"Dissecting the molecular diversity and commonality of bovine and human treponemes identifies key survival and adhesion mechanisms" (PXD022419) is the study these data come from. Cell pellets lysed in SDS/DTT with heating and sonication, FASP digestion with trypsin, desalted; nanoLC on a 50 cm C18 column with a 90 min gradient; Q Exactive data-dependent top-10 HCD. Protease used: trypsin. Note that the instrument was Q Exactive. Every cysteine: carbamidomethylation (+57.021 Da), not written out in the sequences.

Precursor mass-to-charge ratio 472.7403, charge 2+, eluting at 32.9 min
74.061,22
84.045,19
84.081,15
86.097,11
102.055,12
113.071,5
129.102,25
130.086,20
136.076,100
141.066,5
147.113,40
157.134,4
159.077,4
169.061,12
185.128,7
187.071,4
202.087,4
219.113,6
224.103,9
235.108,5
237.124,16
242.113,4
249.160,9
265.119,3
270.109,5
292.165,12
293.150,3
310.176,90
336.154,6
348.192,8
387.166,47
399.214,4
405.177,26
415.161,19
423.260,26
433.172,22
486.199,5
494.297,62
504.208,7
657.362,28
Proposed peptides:
* EGTYAIYK [confident, 99%]
PTMs: none | Elemental formula: C44H65N9O14 | Precursor error: +1.0 ppm
Ion assignments: 74.061 -> immonium T, 84.045 -> immonium E-H2O, 84.081 -> immonium K-NH3, 86.097 -> immonium L/I, 102.055 -> a1, 129.102 -> y1-H2O, 130.086 -> y1-NH3, 136.076 -> immonium Y, 147.113 -> y1, 157.134 -> int AI-CO, 159.077 -> a2, 169.061 -> b2-H2O, 185.128 -> int AI, 187.071 -> b2, 235.108 -> int YA, 237.124 -> int TY-CO, 265.119 -> int TY, 270.109 -> b3-H2O, 292.165 -> y2-H2O, 293.150 -> y2-NH3, 310.176 -> y2, 336.154 -> int TYA, 348.192 -> int YAI, 399.214 -> y7-H2O++, 423.260 -> y3, 433.172 -> b4-H2O, 494.297 -> y4, 504.208 -> b5-H2O, 657.362 -> y5